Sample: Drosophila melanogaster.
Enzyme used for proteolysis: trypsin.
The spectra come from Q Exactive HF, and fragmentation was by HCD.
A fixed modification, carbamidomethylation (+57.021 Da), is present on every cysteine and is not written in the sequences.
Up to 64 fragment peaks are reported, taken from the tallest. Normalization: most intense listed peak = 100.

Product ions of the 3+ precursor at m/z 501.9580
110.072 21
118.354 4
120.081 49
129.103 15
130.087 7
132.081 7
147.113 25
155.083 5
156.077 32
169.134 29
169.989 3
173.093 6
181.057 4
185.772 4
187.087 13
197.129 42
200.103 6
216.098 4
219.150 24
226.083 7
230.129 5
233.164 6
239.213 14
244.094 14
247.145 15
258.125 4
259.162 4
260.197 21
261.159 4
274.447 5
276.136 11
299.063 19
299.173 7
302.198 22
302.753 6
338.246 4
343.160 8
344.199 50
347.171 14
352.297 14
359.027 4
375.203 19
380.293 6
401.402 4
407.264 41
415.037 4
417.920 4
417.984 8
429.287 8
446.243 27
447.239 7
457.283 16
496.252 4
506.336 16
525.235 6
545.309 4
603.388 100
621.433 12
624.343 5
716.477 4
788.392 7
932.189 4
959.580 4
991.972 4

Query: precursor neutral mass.
Using (m/z − 1.00728) × 3, the mass is 1502.852 Da.

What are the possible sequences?
VFQAVNELPVFLK (confidence 0.99)

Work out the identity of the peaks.
120.081 Imm-F
129.103 y(1)-H2O
130.087 y(1)-NH3
147.113 y(1)
169.134 PV-CO internal
197.129 PV internal
200.103 QA internal
216.098 NE-CO internal
219.150 a(2)
226.083 NE-H2O internal
233.164 FL-CO internal
244.094 NE internal
247.145 b(2)
260.197 y(2)
261.159 FL internal
276.136 FQ internal
299.173 QAV internal
302.198 y(5)^2+
343.160 VNE internal
344.199 PVF internal
347.171 FQA internal
375.203 b(3)
407.264 y(3)
446.243 b(4)
457.283 LPVF internal
506.336 y(4)
545.309 b(5)
603.388 y(5)
716.477 y(6)
788.392 b(7)

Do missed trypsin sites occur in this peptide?
There are none.

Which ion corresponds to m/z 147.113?
The ion y(1) accounts for m/z 147.113: the last residue (K), charge 1+.